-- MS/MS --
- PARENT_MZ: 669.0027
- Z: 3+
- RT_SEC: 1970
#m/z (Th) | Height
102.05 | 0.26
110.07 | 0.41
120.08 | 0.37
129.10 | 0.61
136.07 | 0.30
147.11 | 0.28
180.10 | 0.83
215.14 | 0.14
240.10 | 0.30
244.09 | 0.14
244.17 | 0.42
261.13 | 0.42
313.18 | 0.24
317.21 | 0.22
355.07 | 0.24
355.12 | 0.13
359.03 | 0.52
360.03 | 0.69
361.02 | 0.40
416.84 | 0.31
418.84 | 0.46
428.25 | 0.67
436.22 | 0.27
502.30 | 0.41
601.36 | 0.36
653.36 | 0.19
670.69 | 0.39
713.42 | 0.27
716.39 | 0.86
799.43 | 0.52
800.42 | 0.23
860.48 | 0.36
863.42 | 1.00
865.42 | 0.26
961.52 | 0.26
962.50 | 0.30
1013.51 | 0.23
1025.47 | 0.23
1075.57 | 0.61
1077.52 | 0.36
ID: QAIGTLSEQDVM[Oxidation]DVNAGLK
Match confidence: very high
Calculated monoisotopic mass: 2003.9834 Da | Precursor mass error: +1.4 ppm | Matched intensity: 36% | Backbone bonds with an ion: 9 of 18 | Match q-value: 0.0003 | Measured neutral mass: 2003.986 Da | Order not shown by the fragments: Q1-I3, G4-Q9, N15-A16, G17-L18
Fragment annotation:
102.05  Imm-E
129.10  y1-H2O
147.11  y1
313.18  b3
317.21  y3
502.30  y5
601.36  y6
653.36  b7-H2O
716.39  y7
799.43  y8-CH4SO
863.42  y8
962.50  y9
1077.52  y10

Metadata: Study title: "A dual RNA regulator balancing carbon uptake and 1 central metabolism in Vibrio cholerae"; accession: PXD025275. Organism(s): Vibrio cholerae O1 biovar El Tor str. N16961. Recorded for this sample: material: cell lysate immunoprecipitate; genotype: wild type with empty vector control; treatment: anti-FLAG pull-down; medium: LB; time: mid-log phase. The digesting enzyme was trypsin. Instrument: Q Exactive Plus (fragmentation by HCD).